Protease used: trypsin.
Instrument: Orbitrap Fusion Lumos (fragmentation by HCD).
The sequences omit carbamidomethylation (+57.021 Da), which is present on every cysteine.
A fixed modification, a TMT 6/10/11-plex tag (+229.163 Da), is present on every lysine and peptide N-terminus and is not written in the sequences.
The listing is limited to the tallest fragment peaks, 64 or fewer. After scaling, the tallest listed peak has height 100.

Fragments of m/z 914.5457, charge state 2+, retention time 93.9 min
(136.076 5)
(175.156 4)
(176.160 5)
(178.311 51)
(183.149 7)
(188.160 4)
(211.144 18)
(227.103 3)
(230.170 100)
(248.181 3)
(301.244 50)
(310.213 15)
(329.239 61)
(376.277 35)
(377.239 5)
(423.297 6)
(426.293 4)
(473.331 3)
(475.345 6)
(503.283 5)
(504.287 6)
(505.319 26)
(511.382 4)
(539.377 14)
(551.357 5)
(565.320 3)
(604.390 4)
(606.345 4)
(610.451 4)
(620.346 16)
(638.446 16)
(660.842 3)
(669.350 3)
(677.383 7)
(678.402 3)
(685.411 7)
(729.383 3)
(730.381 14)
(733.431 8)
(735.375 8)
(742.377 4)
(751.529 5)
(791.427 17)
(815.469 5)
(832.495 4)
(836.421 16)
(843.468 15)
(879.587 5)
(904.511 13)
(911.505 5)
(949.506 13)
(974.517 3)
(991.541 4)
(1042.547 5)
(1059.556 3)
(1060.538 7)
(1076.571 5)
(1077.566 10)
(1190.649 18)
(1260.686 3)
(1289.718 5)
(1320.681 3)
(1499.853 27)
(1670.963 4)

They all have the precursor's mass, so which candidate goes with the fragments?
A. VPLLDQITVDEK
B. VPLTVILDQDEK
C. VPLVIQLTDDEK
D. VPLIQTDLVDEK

Best fit: C
b and y ions matched to peaks: 8 for A, 8 for B, 16 for C and 9 for D.

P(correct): 0.99
Interpreted peaks:
183.15,int(PL-CO)
211.14,int(PL)
230.17,intact tag
301.24,a1
310.21,int(PLV)
329.24,b1
376.28,y1
423.30,int(PLVI)
426.29,b2
505.32,y2
511.38,a3
539.38,b3
551.36,int(PLVIQ)
610.45,a4
620.35,y3
638.45,b4
735.38,y4
751.53,b5
836.42,y5
879.59,b6
949.51,y6
1059.56,y7-H2O
1060.54,y7-NH3
1077.57,y7
1190.65,y8
1289.72,y9
1499.85,y11